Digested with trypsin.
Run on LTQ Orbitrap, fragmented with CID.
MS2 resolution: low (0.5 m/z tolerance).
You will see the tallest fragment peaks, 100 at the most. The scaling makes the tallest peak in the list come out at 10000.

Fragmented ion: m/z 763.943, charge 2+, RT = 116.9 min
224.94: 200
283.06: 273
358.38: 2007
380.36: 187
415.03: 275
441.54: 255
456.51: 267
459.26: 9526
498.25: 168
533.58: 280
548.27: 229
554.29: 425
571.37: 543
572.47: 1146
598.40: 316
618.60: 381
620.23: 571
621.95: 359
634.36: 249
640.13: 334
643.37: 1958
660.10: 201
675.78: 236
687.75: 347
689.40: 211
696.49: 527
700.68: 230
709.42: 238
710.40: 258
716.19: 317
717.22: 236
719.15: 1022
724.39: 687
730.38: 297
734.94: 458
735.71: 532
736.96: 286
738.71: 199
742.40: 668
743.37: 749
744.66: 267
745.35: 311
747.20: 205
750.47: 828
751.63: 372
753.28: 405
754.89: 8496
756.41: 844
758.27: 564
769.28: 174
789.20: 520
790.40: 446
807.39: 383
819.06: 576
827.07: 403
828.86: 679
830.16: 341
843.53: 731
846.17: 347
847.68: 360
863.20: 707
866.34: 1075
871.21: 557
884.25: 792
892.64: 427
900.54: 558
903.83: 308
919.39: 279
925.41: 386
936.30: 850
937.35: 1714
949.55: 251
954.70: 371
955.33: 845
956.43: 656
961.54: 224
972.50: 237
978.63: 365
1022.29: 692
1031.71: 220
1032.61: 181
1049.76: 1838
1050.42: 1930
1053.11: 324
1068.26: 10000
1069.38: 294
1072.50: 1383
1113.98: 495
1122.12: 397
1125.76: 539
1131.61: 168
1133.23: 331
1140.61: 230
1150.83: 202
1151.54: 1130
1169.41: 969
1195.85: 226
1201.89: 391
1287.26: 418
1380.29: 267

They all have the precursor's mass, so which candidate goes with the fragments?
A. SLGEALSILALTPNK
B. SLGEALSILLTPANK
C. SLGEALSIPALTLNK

Option A.

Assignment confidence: 0.99
Peaks accounted for:
358.38  y3
459.26  y4
571.37  b6
572.47  y5
643.37  y6
753.28  b8-H2O
754.89  prec-H2O^2
756.41  y7
866.34  b9-H2O
937.35  b10-H2O
955.33  b10
1050.42  b11-H2O
1068.26  b11
1069.38  b11 isotope
1140.61  y11
1151.54  b12-H2O
1169.41  b12